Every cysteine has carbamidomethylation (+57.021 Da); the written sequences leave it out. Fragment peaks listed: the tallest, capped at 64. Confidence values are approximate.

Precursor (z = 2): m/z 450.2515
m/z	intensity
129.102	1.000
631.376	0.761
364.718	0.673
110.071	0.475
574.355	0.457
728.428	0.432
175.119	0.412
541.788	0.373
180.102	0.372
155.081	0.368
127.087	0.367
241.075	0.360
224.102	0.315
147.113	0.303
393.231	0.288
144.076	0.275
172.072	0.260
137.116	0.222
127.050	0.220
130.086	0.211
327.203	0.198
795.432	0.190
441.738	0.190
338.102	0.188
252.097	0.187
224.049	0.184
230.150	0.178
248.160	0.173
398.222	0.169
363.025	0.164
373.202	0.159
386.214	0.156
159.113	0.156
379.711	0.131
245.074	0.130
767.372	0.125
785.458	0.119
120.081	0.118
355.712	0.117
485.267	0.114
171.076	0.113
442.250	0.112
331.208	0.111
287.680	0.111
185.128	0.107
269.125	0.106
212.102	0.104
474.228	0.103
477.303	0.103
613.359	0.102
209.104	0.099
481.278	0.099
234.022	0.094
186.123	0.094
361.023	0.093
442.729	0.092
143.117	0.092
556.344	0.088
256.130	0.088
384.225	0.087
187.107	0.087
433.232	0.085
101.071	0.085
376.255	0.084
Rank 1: NGPGPTKTK [0.99]
PTMs: none
Elemental formula: C38H66N12O13
Monoisotopic mass: 898.4872 Da
Intensity explained: 49%
Bonds covered: 8 of 8
Organism: Homo sapiens
Precursor neutral mass: 898.488 Da
Residues the ladder does not order: none
Marked peaks: y1 147.113, y2 248.160, y3 376.255, y4 477.303, y5 574.355, y5²⁺ 287.680, y6 631.376, y7 728.428, y7²⁺ 364.718, y8 785.458, y8²⁺ 393.231, b2 172.072, b3 269.125, y1-H2O 129.102, y1-NH3 130.086, y2-H2O 230.150, y5-H2O 556.344, y7-H2O²⁺ 355.712, y8-H2O²⁺ 384.225, b3-NH3 252.097, a2 144.076, precursor-NH3²⁺ 441.738, int(GPG) 212.102, int(GPT) 256.130, int(PTK) 327.203, int(PGPTK) 481.278

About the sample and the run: The biological source of the sample is Homo sapiens. The proteins underwent trypsin digestion. How were the ions fragmented? By HCD.